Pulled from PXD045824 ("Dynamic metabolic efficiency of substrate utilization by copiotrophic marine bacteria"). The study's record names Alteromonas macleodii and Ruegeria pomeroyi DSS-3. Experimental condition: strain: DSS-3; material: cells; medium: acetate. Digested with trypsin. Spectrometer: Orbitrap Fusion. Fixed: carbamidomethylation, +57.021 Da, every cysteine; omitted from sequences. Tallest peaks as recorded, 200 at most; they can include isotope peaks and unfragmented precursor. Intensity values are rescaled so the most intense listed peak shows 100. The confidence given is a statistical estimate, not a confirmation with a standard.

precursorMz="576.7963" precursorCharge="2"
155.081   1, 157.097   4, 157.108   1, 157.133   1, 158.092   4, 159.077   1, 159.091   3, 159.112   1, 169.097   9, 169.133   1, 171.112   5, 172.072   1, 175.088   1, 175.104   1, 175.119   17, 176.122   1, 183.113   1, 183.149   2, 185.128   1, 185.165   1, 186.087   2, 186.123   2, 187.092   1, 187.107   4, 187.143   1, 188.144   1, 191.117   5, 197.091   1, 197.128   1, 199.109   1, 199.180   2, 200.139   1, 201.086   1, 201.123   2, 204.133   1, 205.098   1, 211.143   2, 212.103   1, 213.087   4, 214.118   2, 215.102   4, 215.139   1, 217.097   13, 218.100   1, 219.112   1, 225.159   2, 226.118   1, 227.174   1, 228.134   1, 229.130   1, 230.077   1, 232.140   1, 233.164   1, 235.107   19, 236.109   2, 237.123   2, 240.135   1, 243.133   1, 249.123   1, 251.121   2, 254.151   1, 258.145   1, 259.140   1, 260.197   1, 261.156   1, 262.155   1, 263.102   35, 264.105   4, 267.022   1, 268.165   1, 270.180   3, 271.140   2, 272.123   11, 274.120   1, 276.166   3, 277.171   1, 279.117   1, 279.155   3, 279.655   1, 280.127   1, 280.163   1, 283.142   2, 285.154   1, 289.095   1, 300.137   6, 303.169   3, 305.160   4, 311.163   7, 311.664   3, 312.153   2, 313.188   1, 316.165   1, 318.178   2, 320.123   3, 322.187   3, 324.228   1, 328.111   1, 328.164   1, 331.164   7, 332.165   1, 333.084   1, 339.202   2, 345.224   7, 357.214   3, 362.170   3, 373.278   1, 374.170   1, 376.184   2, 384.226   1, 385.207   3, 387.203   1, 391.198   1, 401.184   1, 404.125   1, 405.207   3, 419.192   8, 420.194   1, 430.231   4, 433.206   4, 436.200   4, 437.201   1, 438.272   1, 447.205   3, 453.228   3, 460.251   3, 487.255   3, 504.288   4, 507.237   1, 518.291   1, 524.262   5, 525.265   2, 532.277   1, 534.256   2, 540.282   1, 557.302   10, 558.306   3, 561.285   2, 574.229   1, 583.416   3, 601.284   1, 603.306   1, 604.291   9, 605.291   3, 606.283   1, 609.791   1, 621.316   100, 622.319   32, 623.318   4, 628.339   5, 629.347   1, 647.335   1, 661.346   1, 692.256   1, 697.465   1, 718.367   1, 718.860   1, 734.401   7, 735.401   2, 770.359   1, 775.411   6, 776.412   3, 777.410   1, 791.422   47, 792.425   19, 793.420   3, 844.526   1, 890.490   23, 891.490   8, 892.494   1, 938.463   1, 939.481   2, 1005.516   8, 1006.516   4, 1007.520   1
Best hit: FDVGLPAMFR
Posterior probability: 99%
Modifications: none
Elemental formula: C54H81N13O13S
Calculated monoisotopic mass: 1151.5798 Da
From protein: Transcriptional regulator, putative (SPO1022, Q5LUN1)
Neutral mass: 1151.578 Da
Fragment annotation:
y1 175.119
y2 322.187
y3 453.228
y4 524.262
y5 621.316
y5++ 311.163
y6 734.401
y7 791.422
y8 890.490
y9 1005.516
b2 263.102
b3 362.170
b4 419.192
b5 532.277
y1-H2O 157.108
y1-NH3 158.092
y2-NH3 305.160
y3-NH3 436.200
y4-NH3 507.237
y5-NH3 604.291
b4-H2O 401.184
a2 235.107
a4 391.198
int(VG) 157.097
int(PA) 169.097
int(GL) 171.112
int(LP-CO) 183.149
int(DV-CO) 187.107
int(LP) 211.143
int(DV) 215.102
int(MF-CO) 251.121
int(GLP) 268.165
int(VGL) 270.180
int(DVG) 272.123
int(MF) 279.117
int(PAM) 300.137
int(GLPA) 339.202
int(DVGL) 385.207
int(PAMF) 447.205
y1 iso1 176.122
a2 iso1 236.109
b2 iso1 264.105
y5++ iso1 311.664
b4 iso1 420.194
y3-NH3 iso1 437.201
y4 iso1 525.265
y5-NH3 iso1 605.291
y5 iso1 622.319
y5 iso2 623.318
y6 iso1 735.401
y7 iso1 792.425
y8 iso1 891.490
y8 iso2 892.494
y9 iso1 1006.516
y9 iso2 1007.520